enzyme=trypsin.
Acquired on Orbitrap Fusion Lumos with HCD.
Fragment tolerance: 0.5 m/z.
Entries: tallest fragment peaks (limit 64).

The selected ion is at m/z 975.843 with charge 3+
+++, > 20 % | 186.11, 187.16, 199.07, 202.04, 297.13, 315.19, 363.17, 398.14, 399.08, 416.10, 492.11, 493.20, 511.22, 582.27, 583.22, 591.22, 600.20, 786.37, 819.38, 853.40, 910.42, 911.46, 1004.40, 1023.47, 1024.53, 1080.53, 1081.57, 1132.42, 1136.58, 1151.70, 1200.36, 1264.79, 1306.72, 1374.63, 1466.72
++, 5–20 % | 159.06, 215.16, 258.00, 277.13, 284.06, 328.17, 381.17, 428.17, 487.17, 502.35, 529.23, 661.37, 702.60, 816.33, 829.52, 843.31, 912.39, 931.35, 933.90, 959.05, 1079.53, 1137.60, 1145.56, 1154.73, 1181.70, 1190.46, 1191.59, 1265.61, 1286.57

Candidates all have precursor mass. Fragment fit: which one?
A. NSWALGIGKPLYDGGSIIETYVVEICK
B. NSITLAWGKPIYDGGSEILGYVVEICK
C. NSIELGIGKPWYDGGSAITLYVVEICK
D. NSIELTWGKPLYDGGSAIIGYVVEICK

Option B: NSITLAWGKPIYDGGSEILGYVVEICK.

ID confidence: high, 99%
Peak labels: 363.17 (y3) | 492.11 (y4) | 591.22 (y5) | 853.40 (y7) | 910.42 (y8) | 1023.47 (y9) | 1136.58 (y10) | 1265.61 (y11) | 1466.72 (y14) | 202.04 (b2) | 315.19 (b3) | 416.10 (b4) | 529.23 (b5) | 600.20 (b6) | 786.37 (b7) | 843.31 (b8) | 1181.70 (b11) | 1154.73 (y21-H2O^2) | 297.13 (b3-H2O) | 398.14 (b4-H2O) | 511.22 (b5-H2O) | 582.27 (b6-H2O) | 583.22 (b6-NH3) | 159.06 (Imm-W) | 399.08 (b4-H2O iso1) | 911.46 (y8 iso1) | 1137.60 (y10 iso1)